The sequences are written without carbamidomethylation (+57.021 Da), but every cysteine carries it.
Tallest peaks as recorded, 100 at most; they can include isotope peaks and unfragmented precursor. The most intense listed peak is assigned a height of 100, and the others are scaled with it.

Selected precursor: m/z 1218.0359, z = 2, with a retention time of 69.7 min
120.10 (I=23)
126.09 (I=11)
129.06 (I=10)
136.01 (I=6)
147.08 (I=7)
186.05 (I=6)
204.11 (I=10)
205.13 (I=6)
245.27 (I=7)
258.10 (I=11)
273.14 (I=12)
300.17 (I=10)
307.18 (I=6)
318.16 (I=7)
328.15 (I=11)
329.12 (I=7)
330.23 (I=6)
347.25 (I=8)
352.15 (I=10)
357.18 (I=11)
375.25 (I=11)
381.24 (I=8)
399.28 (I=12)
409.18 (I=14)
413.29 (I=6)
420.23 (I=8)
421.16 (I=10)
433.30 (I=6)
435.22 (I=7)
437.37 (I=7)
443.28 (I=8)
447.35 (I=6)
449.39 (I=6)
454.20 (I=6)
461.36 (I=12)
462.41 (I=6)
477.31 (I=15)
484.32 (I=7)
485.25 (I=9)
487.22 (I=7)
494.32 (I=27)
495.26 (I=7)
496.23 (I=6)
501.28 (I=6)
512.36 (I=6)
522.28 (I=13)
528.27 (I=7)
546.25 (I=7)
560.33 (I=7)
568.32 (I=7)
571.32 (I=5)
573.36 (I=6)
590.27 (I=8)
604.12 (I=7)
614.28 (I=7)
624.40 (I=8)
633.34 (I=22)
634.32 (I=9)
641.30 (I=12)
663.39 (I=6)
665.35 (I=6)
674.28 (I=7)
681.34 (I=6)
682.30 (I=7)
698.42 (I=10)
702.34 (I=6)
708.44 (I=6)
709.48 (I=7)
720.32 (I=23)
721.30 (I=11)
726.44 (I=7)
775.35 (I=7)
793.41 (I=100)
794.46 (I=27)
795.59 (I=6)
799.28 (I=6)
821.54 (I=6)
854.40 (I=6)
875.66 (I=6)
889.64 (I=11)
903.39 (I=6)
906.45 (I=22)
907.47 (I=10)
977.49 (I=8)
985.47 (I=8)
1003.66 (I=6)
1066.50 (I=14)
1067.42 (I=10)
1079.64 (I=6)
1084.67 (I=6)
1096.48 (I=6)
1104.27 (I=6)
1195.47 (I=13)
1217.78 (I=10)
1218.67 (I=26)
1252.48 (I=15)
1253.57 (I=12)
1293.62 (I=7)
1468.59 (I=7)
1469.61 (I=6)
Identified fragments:
120.10	imm(F)
129.06	y1-H2O
147.08	y1
258.10	y2-H2O
300.17	b3-H2O
318.16	b3
357.18	b4-H2O
375.25	b4
443.28	y4-H2O
461.36	y4
494.32	a5
522.28	b5
633.34	y6
634.32	y6 M+1
641.30	a6
698.42	a7
702.34	y7-H2O
708.44	b7-H2O
720.32	y7
721.30	y7 M+1
726.44	b7
821.54	b8-H2O
906.45	y8
907.47	y8 M+1
1066.50	y9
1067.42	y9 M+1
1195.47	y10
1252.48	y11
1253.57	y11 M+1
1468.59	y13
1469.61	y13 M+1
Shortlist:
#1 LGFGFFGIQSEGECWSGDNAEK (99%)
Calculated monoisotopic mass: 2434.0536 Da
From protein: Uncharacterized protein (A0A913YMW3)
Position in protein: 199-220
Order taken from the database: L1-F3, F6-G7, I8-Q9, S10-E11, G17-D18, N19-E21

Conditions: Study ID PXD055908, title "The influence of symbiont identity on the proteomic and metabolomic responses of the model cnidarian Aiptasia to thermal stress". The sample is from Exaiptasia diaphana. Experimental condition: material: host tissue fraction (symbionts removed). For digestion, trypsin was used. Acquired on Orbitrap Fusion Lumos with HCD. Fragment tolerance: 0.5 m/z.